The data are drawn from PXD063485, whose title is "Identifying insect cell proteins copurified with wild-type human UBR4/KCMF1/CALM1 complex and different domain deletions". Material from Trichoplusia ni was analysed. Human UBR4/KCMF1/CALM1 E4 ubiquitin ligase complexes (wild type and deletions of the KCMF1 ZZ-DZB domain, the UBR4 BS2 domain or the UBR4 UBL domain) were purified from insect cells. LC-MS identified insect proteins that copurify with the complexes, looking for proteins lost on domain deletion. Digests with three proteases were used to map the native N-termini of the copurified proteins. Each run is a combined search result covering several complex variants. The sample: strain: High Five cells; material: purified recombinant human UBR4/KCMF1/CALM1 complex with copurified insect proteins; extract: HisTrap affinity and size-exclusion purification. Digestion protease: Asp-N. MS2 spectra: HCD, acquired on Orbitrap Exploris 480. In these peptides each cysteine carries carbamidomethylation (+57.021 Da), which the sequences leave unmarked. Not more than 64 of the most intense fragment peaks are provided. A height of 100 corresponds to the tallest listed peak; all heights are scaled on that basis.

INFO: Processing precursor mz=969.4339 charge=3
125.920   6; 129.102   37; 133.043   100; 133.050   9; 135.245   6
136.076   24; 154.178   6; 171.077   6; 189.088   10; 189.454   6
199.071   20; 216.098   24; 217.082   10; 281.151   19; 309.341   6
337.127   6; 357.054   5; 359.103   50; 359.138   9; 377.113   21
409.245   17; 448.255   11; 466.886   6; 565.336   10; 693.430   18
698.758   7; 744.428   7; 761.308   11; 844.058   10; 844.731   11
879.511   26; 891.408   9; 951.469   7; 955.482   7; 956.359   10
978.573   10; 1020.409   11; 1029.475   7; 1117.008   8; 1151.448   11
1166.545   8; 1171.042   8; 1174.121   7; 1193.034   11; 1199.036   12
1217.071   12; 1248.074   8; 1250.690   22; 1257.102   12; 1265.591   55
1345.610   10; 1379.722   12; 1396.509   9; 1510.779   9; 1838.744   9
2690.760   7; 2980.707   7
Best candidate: DTCPTGCGCKCVMEGNTVWKGVKYV (prob. 0.99)
Mass error: +3.8 ppm
Bonds covered: 13 of 24
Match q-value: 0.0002
Protein: GATOR complex protein WDR59 (LOC113493264, A0A7E5VFD9)
Observed mass: 2905.280 Da
Identified fragments: 133.043 imm(C(cam)), 136.076 imm(Y), 189.088 a(2), 199.071 b(2)-H2O, 216.098 internal NT, 217.082 b(2), 281.151 y(2), 359.103 b(3)-H2O, 359.138 internal TCP, 377.113 b(3), 409.245 y(3), 448.255 internal GVKY, 565.336 y(5), 693.430 y(6), 698.758 b(12)++, 844.058 y(22)+++, 879.511 y(7), 956.359 b(17)-NH3++, 978.573 y(8), 1166.545 y(20)++, 1217.071 y(21)++, 1250.690 y(11), 1265.591 y(22)++, 1345.610 y(23)++, 1379.722 y(12), 1396.509 b(12), 1510.779 y(13)